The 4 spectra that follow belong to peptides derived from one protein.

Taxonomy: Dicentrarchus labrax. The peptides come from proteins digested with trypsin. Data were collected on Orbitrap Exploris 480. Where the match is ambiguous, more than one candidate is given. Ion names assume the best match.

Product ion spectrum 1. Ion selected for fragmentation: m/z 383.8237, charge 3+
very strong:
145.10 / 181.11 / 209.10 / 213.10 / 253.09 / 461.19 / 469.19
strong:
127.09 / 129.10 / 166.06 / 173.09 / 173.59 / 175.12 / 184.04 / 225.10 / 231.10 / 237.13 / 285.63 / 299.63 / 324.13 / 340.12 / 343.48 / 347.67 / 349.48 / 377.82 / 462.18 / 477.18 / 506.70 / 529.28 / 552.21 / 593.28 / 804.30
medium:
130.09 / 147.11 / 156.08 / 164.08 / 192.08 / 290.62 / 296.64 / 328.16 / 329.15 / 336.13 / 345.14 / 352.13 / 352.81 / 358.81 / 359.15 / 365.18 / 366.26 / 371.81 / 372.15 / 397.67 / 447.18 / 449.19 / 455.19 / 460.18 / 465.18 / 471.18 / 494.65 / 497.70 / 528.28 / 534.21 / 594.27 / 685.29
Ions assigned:
213.10 → y2 +HG
465.18 → y4 +HD
552.21 → y5 +S
345.14 → y6^2 +H
804.30 → y7 +D
471.18 → y8^2 +H
506.70 → y9^2 +A
209.10 → b2 +HA
173.59 → b3^2 +H
461.19 → b4 +D
231.10 → b4^2
299.63 → b5^2 +H
469.19 → b8^2 +SHD
447.18 → y4-H2O
534.21 → y5-H2O
336.13 → y6-H2O^2
462.18 → y8-H2O^2
497.70 → y9-H2O^2
328.16 → b3-H2O
290.62 → b5-H2O^2
460.18 → b8-H2O^2
181.11 → a2
377.82 → prec-H2O^3
225.10 → int HS
253.09 → int HD
324.13 → int AHD
340.12 → int DHS
477.18 → int HDHS
Top candidate: HAHDHSHDHG
Conf.: 99%

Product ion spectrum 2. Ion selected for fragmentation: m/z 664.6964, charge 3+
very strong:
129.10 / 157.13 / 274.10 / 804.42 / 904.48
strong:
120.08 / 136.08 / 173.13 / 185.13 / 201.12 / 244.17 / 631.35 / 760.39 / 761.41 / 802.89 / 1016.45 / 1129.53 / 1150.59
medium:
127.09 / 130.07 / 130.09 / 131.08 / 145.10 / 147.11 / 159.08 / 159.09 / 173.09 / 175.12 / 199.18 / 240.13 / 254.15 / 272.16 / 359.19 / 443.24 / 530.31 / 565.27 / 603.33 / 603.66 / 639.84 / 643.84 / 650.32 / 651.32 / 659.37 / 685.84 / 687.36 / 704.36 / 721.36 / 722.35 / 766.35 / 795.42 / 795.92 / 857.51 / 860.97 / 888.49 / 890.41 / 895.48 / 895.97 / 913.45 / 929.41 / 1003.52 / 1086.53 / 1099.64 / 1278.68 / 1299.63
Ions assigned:
175.12 → y1 +R
530.31 → y5
631.35 → y6 +T
760.39 → y7 +E
888.49 → y8 +K
1003.52 → y9 +N(+0.98)
1150.59 → y10 +F
1278.68 → y11 +K
639.84 → y11^2
704.36 → y12^2 +E
804.42 → y14^2 +SL
860.97 → y15^2 +L
904.48 → y16^2 +S
603.33 → y16^3
185.13 → b2 +AL
272.16 → b3 +S
795.42 → y14-H2O^2
895.48 → y16-H2O^2
895.97 → y16-NH3^2
254.15 → b3-H2O
157.13 → a2
244.17 → a3
131.08 → int TG-CO
159.08 → int TG
173.13 → int LS-CO
201.12 → int LS
359.19 → int KET
120.08 → Imm-F
603.66 → y16^3 iso1
795.92 → y14-H2O^2 iso1
Top candidate: ALSLSLEKFN(+0.98)KETGLANR
Conf.: 99%

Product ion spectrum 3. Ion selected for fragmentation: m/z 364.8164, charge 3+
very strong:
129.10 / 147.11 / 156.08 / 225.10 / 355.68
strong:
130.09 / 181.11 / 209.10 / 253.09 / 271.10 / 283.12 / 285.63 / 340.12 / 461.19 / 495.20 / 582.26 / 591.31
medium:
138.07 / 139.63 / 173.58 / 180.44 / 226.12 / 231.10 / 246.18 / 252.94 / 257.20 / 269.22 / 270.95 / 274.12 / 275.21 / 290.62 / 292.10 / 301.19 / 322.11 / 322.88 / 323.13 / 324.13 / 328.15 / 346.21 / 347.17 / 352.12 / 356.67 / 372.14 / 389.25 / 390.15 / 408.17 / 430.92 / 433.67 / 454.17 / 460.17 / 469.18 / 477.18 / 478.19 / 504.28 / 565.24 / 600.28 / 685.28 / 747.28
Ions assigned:
156.08 → y1 +H
271.10 → y2 +D
408.17 → y3 +H
495.20 → y4 +S
747.28 → y6 +DH
478.19 → y8^2 +AH
209.10 → b2 +HA
173.58 → b3^2 +H
461.19 → b4 +D
231.10 → b4^2
685.28 → b6 +HS
469.18 → b8^2 +HD
138.07 → y1-H2O
253.09 → y2-H2O
390.15 → y3-H2O
477.18 → y4-H2O
433.67 → y7-H2O^2
328.15 → b3-H2O
290.62 → b5-H2O^2
460.17 → b8-H2O^2
181.11 → a2
322.11 → int DHS-H2O
324.13 → int AHD
340.12 → int DHS
Top candidate: HAHDHSHDH
Conf.: 99%

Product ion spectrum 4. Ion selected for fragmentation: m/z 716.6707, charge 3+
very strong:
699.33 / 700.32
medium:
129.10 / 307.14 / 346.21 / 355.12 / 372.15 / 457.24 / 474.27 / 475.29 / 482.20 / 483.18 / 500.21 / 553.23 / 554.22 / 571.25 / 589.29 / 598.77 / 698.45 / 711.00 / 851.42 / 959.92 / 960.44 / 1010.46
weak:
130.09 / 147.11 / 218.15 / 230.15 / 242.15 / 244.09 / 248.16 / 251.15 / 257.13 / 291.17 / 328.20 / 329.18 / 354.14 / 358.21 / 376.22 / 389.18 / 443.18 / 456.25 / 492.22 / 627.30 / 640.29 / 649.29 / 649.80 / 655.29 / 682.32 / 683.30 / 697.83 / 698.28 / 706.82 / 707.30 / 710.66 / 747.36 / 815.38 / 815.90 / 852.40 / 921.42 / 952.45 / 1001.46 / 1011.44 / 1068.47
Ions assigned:
147.11 → y1 +K
307.14 → y2 +C(+57.02)
492.22 → y4 +GQ
655.29 → y5 +Y
851.42 → y7 +PV
952.45 → y8 +T
815.38 → y14^2
959.92 → y16^2 +C(+57.02)E
1010.46 → y17^2 +T
230.15 → b2 +KT
598.77 → b10^2
649.29 → b11^2 +T
697.83 → b12^2 +P
747.36 → b13^2 +V
921.42 → b16^2 +YGQ
1001.46 → b17^2 +C(+57.02)
129.10 → y1-H2O
130.09 → y1-NH3
640.29 → b11-H2O^2
710.66 → prec-H2O^3
711.00 → prec-NH3^3
649.80 → b11^2 iso1
Top candidate: KTC(+57.02)EARPTHDTPVYGQC(+57.02)K
Conf.: 99%

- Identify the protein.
  Cystatin fetuin-B-type domain-containing protein (A0A8P4G3X5).

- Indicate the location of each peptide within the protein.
  KTCEARPTHDTPVYGQCK (99-116), ALSLSLEKFNKETGLANR (166-183), HAHDHSHDH (340-348), HAHDHSHDHG (340-349).

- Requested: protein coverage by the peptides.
  Sequence coverage: 46/508 residues, 9%.